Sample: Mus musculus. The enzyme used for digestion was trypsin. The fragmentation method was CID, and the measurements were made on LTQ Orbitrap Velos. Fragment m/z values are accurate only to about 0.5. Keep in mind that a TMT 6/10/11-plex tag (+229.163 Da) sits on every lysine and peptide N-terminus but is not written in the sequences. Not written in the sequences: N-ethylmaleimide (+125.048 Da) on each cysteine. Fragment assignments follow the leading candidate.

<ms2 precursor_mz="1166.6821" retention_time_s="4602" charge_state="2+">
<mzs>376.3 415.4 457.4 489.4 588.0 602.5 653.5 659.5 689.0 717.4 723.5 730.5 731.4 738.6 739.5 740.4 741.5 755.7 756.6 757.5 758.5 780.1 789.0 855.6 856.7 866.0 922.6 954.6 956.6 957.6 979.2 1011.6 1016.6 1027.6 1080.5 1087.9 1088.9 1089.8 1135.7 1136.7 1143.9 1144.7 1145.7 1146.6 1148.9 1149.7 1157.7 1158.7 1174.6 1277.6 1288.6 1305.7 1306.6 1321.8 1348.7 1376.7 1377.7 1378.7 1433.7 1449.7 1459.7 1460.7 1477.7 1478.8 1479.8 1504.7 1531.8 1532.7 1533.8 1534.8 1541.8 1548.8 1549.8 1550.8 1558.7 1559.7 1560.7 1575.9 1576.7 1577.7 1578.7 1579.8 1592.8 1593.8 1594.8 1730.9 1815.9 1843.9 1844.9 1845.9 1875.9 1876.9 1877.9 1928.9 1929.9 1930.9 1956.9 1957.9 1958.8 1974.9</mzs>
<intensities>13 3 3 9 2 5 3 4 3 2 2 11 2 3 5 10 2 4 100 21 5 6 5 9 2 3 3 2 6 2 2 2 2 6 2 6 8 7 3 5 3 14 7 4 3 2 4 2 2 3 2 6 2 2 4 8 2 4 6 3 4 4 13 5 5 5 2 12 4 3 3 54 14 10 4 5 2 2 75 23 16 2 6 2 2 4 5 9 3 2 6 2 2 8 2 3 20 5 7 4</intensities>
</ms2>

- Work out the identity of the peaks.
  376.3: y1 +K, 489.4: y2 +L, 602.5: y3 +L, 659.5: y4 +G, 756.6: y5 +P, 855.6: y6 +V, 956.6: y7 +T, 1027.6: y8 +A, 1378.7: y11 +GYM, 1479.8: y12 +T, 1592.8: y13 +I, 1875.9: y16 +PGE, 1016.6: y17^2+ +R, 457.4: b2 +AR, 740.4: b5 +PGE, 954.6: b7 +IT, 1011.6: b8 +G, 1174.6: b9 +Y, 1305.7: b10 +M, 1376.7: b11 +A, 1477.7: b12 +T, 1576.7: b13 +V, 1730.9: b15 +PG, 1843.9: b16 +L, 1956.9: b17 +L, 738.6: y5-18, 1575.9: y13-17, 723.5: b5-17, 1288.6: b10-17, 1459.7: b12-18, 730.5: b12-18^2+, 1558.7: b13-18, 1559.7: b13-17, 1348.7: a11, 1449.7: a12, 1548.8: a13, 741.5: b5 isotope, 757.5: y5 isotope, 856.7: y6 isotope, 957.6: y7 isotope, 1306.6: b10 isotope, 1377.7: b11 isotope, 1478.8: b12 isotope, 1560.7: b13-17 isotope, 1577.7: b13 isotope, 1593.8: y13 isotope, 1844.9: b16 isotope, 1876.9: y16 isotope, 1957.9: b17 isotope

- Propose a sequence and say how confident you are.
  ARPGEITGYMATVPGLLK (firm, 99%)

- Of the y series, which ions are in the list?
  y1, y2, y3, y4, y5, y6, y7, y8, y11, y12, y13, y16 and y17.

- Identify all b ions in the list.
  b2, b5, b7, b8, b9, b10, b11, b12, b13, b15, b16 and b17.